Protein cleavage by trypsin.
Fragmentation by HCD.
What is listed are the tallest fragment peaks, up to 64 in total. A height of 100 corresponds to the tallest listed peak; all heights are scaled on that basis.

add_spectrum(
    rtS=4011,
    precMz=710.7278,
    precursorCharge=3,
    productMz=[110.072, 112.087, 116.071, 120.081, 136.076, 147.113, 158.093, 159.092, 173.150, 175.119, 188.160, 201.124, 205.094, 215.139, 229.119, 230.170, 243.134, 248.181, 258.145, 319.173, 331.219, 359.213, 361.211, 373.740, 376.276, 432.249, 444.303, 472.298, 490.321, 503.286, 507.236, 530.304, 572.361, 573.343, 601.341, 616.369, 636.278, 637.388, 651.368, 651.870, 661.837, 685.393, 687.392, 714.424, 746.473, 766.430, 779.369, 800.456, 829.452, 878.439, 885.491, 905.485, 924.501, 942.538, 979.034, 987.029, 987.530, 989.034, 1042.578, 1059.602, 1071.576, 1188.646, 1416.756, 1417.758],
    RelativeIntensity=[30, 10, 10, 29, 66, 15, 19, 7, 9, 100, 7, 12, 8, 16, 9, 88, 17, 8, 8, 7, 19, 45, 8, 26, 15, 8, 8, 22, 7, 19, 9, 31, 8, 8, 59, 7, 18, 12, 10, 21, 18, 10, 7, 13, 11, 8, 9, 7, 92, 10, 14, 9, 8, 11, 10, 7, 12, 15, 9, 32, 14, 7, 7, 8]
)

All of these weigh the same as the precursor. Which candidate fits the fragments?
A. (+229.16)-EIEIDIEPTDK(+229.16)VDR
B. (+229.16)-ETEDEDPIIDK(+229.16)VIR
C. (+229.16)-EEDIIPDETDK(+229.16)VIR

Choice A ((+229.16)-EIEIDIEPTDK(+229.16)VDR).

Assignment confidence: 0.99
Fragment matches: 112.087 imm(R-NH3) | 158.093 y1-NH3 | 175.119 y1 | 201.124 int ID-CO | 215.139 int IE-CO | 229.119 int ID | 230.170 whole tag | 243.134 int IE | 331.219 a1 | 359.213 b1 | 373.740 y4 2+ | 444.303 a2 | 472.298 b2 | 530.304 y7 2+ | 572.361 int DK(+229.16)V | 573.343 a3 | 601.341 b3 | 651.368 y9 2+ | 687.392 int DK(+229.16)VD | 714.424 b4 | 746.473 y4 | 829.452 b5 | 885.491 int PTDK(+229.16)VD | 942.538 b6 | 1042.578 y7-NH3 | 1059.602 y7 | 1071.576 b7 | 1188.646 y8 | 1416.756 y10 | 1417.758 y10 isotope